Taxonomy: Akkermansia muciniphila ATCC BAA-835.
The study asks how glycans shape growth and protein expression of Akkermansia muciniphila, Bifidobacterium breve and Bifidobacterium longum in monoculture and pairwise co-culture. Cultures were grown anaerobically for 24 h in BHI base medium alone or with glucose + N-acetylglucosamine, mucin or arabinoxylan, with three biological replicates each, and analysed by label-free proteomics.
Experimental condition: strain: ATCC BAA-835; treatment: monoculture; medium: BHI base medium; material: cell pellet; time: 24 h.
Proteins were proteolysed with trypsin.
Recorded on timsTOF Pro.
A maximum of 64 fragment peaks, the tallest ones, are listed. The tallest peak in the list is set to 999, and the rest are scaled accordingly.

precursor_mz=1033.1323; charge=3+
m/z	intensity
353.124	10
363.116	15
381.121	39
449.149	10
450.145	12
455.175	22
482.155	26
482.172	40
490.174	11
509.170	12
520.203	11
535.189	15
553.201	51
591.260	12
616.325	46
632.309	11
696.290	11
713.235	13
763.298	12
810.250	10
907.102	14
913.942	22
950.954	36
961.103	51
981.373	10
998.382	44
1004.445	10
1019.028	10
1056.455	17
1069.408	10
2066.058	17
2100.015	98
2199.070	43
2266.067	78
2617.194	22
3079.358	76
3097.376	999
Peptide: GC[+57.0215]YTAC[+57.0215]DAVAQGSQHYEVLYAHPVTGDK
Assignment confidence: strong, 90%
Mods: carbamidomethylation on C2 and carbamidomethylation on C6; Calculated monoisotopic mass: 3096.3706 Da; Precursor error: +1.5 ppm; Intensity explained: 77%; Bonds covered: 9 of 27; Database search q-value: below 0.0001; Organism: Akkermansia muciniphila
Matched peaks:
p+ 3097.376
y19+ 2100.015
b5+ 553.201
y6+ 616.325
b9+ 998.382
y20+ 2199.070
b4+ 482.172
b3+ 381.121
y17++ 950.954
y16-NH3++ 913.942
b3-H2O+ 363.116
b5-H2O+ 535.189
b6+ 713.235
a3+ 353.124
b7-H2O+ 810.250
b10+ 1069.408